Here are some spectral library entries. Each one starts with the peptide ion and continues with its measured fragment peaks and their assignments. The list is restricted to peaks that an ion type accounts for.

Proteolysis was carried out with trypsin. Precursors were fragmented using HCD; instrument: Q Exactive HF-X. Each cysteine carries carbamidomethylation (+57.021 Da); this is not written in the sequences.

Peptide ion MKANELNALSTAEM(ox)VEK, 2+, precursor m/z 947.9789
129.104 = 648 <y1-H2O>
147.115 = 143 <y1>
258.148 = 120 <y2-H2O>
260.147 = 220 <b2>
331.184 = 185 <b3>
375.230 = 92 <y3>
428.216 = 95 <b8-NH3(2+)>
522.266 = 124 <y4>
574.270 = 150 <b5>
651.308 = 94 <y5>
687.357 = 248 <b6>
722.352 = 97 <y6>
801.399 = 142 <b7>
823.395 = 123 <y7>
846.431 = 122 <y8-CH4SO>
872.437 = 123 <b8>
910.431 = 408 <y8>
915.979 = 999 <parent-CH4SO(2+)>
938.966 = 164 <parent-H2O(2+)>
939.464 = 352 <parent-NH3(2+)>
959.520 = 98 <y9-CH4SO>
985.528 = 207 <b9>
1005.509 = 474 <y9-H2O>
1006.513 = 495 <y9-H2O M+1>
1023.515 = 256 <y9>
1076.547 = 503 <y10-H2O>
1094.552 = 189 <y10>
1144.598 = 112 <y11-CH4SO>
1173.603 = 138 <b11>
1208.599 = 299 <y11>
1321.679 = 206 <y12>
1564.751 = 93 <y14>
1635.807 = 135 <y15>
Estimated confidence: 99%

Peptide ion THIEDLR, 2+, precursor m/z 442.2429
102.057 = 63 <imm. E>
110.073 = 186 <imm. H>
158.094 = 62 <y1-NH3>
175.122 = 281 <y1>
211.122 = 97 <a2>
221.107 = 69 <b2-H2O>
239.117 = 732 <b2>
288.207 = 999 <y2>
352.203 = 152 <b3>
391.716 = 267 <y6(2+)>
495.224 = 106 <int(HIED)>
532.280 = 207 <y4>
596.272 = 123 <b5>
645.365 = 788 <y5>
Estimated confidence: 99%